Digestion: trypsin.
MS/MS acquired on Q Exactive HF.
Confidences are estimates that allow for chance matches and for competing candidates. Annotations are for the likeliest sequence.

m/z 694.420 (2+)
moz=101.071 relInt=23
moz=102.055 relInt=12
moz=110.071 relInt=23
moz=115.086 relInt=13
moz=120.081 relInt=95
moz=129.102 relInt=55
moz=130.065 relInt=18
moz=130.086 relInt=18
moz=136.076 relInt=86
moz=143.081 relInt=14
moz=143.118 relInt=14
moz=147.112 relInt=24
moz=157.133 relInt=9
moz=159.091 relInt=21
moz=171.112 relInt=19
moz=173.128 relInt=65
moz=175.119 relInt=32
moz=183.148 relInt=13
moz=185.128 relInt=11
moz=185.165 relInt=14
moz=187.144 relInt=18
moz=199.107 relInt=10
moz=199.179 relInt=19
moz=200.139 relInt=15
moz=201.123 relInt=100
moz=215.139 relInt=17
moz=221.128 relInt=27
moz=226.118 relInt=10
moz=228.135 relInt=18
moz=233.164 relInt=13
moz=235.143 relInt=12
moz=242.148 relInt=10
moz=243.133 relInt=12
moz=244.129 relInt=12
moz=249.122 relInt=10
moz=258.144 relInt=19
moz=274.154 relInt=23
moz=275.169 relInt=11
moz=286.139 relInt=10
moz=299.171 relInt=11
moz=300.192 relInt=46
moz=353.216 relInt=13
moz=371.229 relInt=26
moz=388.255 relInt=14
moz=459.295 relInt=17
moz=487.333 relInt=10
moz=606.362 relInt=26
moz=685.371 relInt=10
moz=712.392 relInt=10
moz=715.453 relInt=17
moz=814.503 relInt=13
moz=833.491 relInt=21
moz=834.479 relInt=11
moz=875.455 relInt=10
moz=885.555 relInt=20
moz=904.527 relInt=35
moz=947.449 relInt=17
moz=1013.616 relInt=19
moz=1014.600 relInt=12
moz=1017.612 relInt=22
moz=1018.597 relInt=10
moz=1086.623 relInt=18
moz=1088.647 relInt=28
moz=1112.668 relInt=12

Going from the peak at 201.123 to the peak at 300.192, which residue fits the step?
The match is valine (V): gap 99.069, residue mass 99.068.

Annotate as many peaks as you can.
147.112	y1
275.169	y2
388.255	y3
459.295	y4
606.362	y5
833.491	y7
904.527	y8
1017.612	y9
1088.647	y10
201.123	b2
300.192	b3
371.229	b4
129.102	y1-H2O
130.086	y1-NH3
258.144	y2-NH3
353.216	b4-H2O
173.128	a2
143.118	internal VA-CO
157.133	internal AL-CO
171.112	internal VA
185.128	internal AL
200.139	internal NI-CO
228.135	internal NI
242.148	internal IQ
299.171	internal LAN
101.071	immonium Q
120.081	immonium F

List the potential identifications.
1. SLVALANIFAIQK, probability 0.99